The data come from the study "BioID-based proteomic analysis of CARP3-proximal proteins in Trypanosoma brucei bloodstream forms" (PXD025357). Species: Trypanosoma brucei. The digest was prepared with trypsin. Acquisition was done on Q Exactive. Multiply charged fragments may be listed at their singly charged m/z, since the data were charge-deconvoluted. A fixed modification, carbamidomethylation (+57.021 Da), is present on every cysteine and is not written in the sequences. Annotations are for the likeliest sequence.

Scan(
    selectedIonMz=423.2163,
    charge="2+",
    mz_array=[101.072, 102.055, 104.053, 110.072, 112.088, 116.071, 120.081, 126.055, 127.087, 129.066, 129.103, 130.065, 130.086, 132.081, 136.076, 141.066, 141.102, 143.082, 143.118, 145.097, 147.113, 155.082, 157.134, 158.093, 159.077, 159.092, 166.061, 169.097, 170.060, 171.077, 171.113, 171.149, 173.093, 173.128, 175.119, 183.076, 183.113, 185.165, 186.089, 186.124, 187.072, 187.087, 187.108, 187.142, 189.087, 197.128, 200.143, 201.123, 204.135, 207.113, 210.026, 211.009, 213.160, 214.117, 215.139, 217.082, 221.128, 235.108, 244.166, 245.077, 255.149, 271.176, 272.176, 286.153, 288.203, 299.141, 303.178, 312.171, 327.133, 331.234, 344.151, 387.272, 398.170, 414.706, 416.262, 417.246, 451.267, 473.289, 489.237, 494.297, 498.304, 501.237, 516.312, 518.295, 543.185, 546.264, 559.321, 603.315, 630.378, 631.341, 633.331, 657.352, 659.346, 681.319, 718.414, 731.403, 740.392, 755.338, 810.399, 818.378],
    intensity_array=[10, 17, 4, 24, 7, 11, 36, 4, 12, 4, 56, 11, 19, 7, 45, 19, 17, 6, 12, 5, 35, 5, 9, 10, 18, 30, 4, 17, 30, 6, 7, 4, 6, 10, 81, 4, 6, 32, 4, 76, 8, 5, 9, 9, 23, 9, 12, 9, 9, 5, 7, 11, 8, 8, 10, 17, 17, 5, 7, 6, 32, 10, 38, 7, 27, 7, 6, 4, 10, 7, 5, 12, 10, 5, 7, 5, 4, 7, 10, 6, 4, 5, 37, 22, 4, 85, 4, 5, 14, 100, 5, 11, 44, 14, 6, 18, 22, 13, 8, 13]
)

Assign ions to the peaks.
y1 175.119 | y4 489.237 | y5 546.264 | y6 659.346 | y1-17 158.093 | y3-17 344.151 | a2 272.176 | p-17^2 414.706 | imm(Q) 101.072 | imm(R-17) 112.088 | imm(W) 159.092

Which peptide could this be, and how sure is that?
- WLGQADR 95%

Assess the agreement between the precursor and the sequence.
The calculated m/z equals 423.2169; accordingly, the error equals -1.3 ppm.